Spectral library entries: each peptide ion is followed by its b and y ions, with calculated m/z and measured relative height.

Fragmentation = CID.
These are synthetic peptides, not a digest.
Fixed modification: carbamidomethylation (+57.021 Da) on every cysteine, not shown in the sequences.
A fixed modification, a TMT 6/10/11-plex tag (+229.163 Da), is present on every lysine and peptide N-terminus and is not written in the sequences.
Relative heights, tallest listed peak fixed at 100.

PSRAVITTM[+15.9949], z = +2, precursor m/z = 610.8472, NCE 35
moz=427.28, int=14, ion=b6++
moz=477.80, int=14, ion=b7++
moz=528.32, int=100, ion=b8++
moz=570.36, int=29, ion=b3
moz=740.46, int=14, ion=b5
moz=853.55, int=29, ion=b6
moz=1055.64, int=14, ion=b8

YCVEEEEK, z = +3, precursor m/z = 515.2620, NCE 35
moz=253.16, int=2, ion=y2++
moz=317.68, int=5, ion=y3++
moz=376.28, int=67, ion=y1
moz=382.21, int=18, ion=y4++
moz=393.23, int=2, ion=b1
moz=446.73, int=10, ion=y5++
moz=496.26, int=12, ion=y6++
moz=505.32, int=100, ion=y2
moz=553.26, int=13, ion=b2
moz=576.28, int=9, ion=y7++
moz=634.36, int=35, ion=y3
moz=652.33, int=20, ion=b3
moz=763.40, int=17, ion=y4
moz=781.38, int=24, ion=b4
moz=892.45, int=5, ion=y5
moz=910.42, int=4, ion=b5

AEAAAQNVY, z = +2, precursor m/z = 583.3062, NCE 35
moz=523.25, int=100, ion=y4
moz=572.32, int=50, ion=b4
moz=643.36, int=50, ion=b5
moz=771.42, int=75, ion=b6
moz=885.46, int=100, ion=b7

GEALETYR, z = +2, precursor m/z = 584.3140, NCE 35
moz=175.12, int=12, ion=y1
moz=284.64, int=1, ion=y4++
moz=287.19, int=5, ion=b1
moz=338.18, int=6, ion=y2
moz=341.18, int=3, ion=y5++
moz=416.23, int=26, ion=b2
moz=439.23, int=63, ion=y3
moz=441.22, int=7, ion=y7++
moz=487.27, int=23, ion=b3
moz=568.27, int=8, ion=y4
moz=600.36, int=36, ion=b4
moz=681.36, int=9, ion=y5
moz=729.40, int=100, ion=b5
moz=752.39, int=31, ion=y6
moz=830.45, int=41, ion=b6
moz=881.44, int=7, ion=y7
moz=993.51, int=23, ion=b7

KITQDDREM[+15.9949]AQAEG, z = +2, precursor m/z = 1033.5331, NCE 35
moz=587.43, int=12, ion=b1
moz=895.98, int=25, ion=b11++
moz=907.39, int=38, ion=y8
moz=931.50, int=25, ion=b12++
moz=996.02, int=62, ion=b13++
moz=1022.42, int=25, ion=y9
moz=1044.65, int=100, ion=b5
moz=1159.67, int=62, ion=b6

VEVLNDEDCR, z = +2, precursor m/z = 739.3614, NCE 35
moz=329.24, int=5, ion=b1
moz=335.15, int=83, ion=y2
moz=450.18, int=6, ion=y3
moz=458.28, int=17, ion=b2
moz=557.35, int=13, ion=b3
moz=579.22, int=32, ion=y4
moz=670.43, int=12, ion=b4
moz=694.25, int=7, ion=y5
moz=784.48, int=5, ion=b5
moz=808.29, int=6, ion=y6
moz=899.50, int=45, ion=b6
moz=921.37, int=8, ion=y7
moz=1020.44, int=11, ion=y8
moz=1028.55, int=10, ion=b7
moz=1143.57, int=100, ion=b8
moz=1149.48, int=14, ion=y9
moz=1303.60, int=3, ion=b9

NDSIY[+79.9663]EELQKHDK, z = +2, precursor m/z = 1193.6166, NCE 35
moz=344.21, int=5, ion=b1
moz=376.28, int=74, ion=y1
moz=459.24, int=100, ion=b2
moz=491.30, int=19, ion=y2
moz=546.27, int=16, ion=b3
moz=613.88, int=4, ion=y6++
moz=628.36, int=36, ion=y3
moz=659.36, int=19, ion=b4
moz=678.41, int=3, ion=y7++
moz=742.93, int=1, ion=y8++
moz=864.44, int=2, ion=y9++
moz=879.94, int=5, ion=b10++
moz=902.39, int=11, ion=b5
moz=920.98, int=4, ion=y10++
moz=948.47, int=13, ion=b11++
moz=964.50, int=94, ion=y11++
moz=985.62, int=48, ion=y4
moz=1005.98, int=54, ion=b12++
moz=1022.01, int=12, ion=y12++
moz=1031.43, int=21, ion=b6
moz=1113.68, int=42, ion=y5
moz=1160.47, int=35, ion=b7
moz=1226.76, int=42, ion=y6
moz=1273.56, int=20, ion=b8
moz=1355.80, int=31, ion=y7
moz=1401.61, int=23, ion=b9
moz=1484.85, int=17, ion=y8
moz=1727.88, int=7, ion=y9
moz=1758.87, int=16, ion=b10
moz=1840.96, int=3, ion=y10
moz=1895.93, int=18, ion=b11
moz=1927.99, int=51, ion=y11

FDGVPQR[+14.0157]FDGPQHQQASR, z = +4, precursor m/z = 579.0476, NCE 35
moz=175.12, int=2, ion=y1
moz=262.15, int=3, ion=y2
moz=295.16, int=1, ion=y5++
moz=333.19, int=7, ion=y3
moz=363.69, int=12, ion=y6++
moz=377.24, int=2, ion=b1
moz=461.25, int=24, ion=y4
moz=476.24, int=6, ion=y8++
moz=492.27, int=24, ion=b2
moz=504.75, int=37, ion=y9++
moz=522.30, int=4, ion=b7++
moz=549.29, int=9, ion=b3
moz=555.95, int=15, ion=y14+++
moz=562.27, int=6, ion=y10++
moz=575.63, int=12, ion=b13+++
moz=589.31, int=23, ion=y5
moz=607.97, int=29, ion=y16+++
moz=618.31, int=22, ion=b14+++
moz=635.80, int=2, ion=y11++
moz=648.36, int=16, ion=b4
moz=653.34, int=100, ion=b9++
moz=661.00, int=11, ion=b15+++
moz=681.85, int=13, ion=b10++
moz=684.68, int=3, ion=b16+++
moz=713.69, int=2, ion=b17+++
moz=720.86, int=5, ion=y12++
moz=726.36, int=12, ion=y6
moz=730.38, int=4, ion=b11++
moz=794.41, int=68, ion=b12++
moz=833.41, int=12, ion=y14++
moz=854.42, int=1, ion=y7
moz=862.94, int=15, ion=b13++
moz=926.97, int=2, ion=b14++

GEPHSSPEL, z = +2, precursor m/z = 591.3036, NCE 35
moz=261.14, int=2, ion=y2
moz=287.19, int=2, ion=b1
moz=325.68, int=7, ion=b4++
moz=335.16, int=1, ion=y6++
moz=358.20, int=82, ion=y3
moz=369.19, int=5, ion=b5++
moz=412.71, int=12, ion=b6++
moz=416.23, int=52, ion=b2
moz=445.23, int=16, ion=y4
moz=461.24, int=5, ion=b7++
moz=513.29, int=4, ion=b3
moz=525.76, int=100, ion=b8++
moz=532.26, int=6, ion=y5
moz=650.35, int=41, ion=b4
moz=669.32, int=2, ion=y6
moz=737.38, int=28, ion=b5
moz=766.37, int=31, ion=y7
moz=824.41, int=92, ion=b6

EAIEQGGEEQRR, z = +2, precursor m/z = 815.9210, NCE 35
moz=331.22, int=11, ion=y2
moz=359.21, int=26, ion=b1
moz=416.21, int=5, ion=y7++
moz=430.25, int=21, ion=b2
moz=459.28, int=24, ion=y3
moz=480.24, int=8, ion=y8++
moz=543.33, int=39, ion=b3
moz=544.76, int=11, ion=y9++
moz=588.32, int=21, ion=y4
moz=601.30, int=8, ion=y10++
moz=636.82, int=100, ion=y11++
moz=672.38, int=84, ion=b4
moz=717.36, int=11, ion=y5
moz=728.87, int=71, ion=b11++
moz=774.39, int=8, ion=y6
moz=800.44, int=37, ion=b5
moz=831.41, int=5, ion=y7
moz=857.46, int=11, ion=b6
moz=914.48, int=11, ion=b7
moz=959.47, int=34, ion=y8
moz=1043.52, int=53, ion=b8
moz=1088.51, int=8, ion=y9
moz=1172.56, int=55, ion=b9
moz=1201.59, int=5, ion=y10
moz=1272.63, int=13, ion=y11
moz=1300.62, int=11, ion=b10
moz=1456.72, int=92, ion=b11

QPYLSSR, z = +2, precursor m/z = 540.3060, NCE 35
moz=175.12, int=10, ion=y1
moz=231.64, int=2, ion=y4++
moz=262.15, int=2, ion=y2
moz=313.17, int=1, ion=y5++
moz=349.18, int=2, ion=y3
moz=358.23, int=53, ion=b1
moz=455.28, int=7, ion=b2
moz=462.27, int=5, ion=y4
moz=618.34, int=15, ion=b3
moz=625.33, int=3, ion=y5
moz=722.38, int=100, ion=y6
moz=731.43, int=22, ion=b4
moz=818.46, int=15, ion=b5
moz=905.49, int=16, ion=b6

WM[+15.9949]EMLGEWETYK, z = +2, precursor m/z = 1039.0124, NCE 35
moz=376.28, int=57, ion=y1
moz=416.25, int=30, ion=b1
moz=539.34, int=39, ion=y2
moz=563.28, int=17, ion=b2
moz=627.83, int=13, ion=y8++
moz=640.39, int=61, ion=y3
moz=692.33, int=39, ion=b3
moz=693.35, int=9, ion=y9++
moz=769.43, int=91, ion=y4
moz=823.37, int=35, ion=b4
moz=831.39, int=9, ion=y11++
moz=936.45, int=100, ion=b5
moz=955.51, int=100, ion=y5
moz=993.47, int=43, ion=b6
moz=1084.55, int=17, ion=y6
moz=1122.52, int=43, ion=b7
moz=1141.57, int=83, ion=y7
moz=1254.66, int=39, ion=y8
moz=1308.60, int=17, ion=b8
moz=1385.70, int=26, ion=y9
moz=1437.64, int=39, ion=b9
moz=1514.74, int=13, ion=y10
moz=1538.69, int=9, ion=b10
moz=1661.78, int=30, ion=y11
moz=1701.75, int=13, ion=b11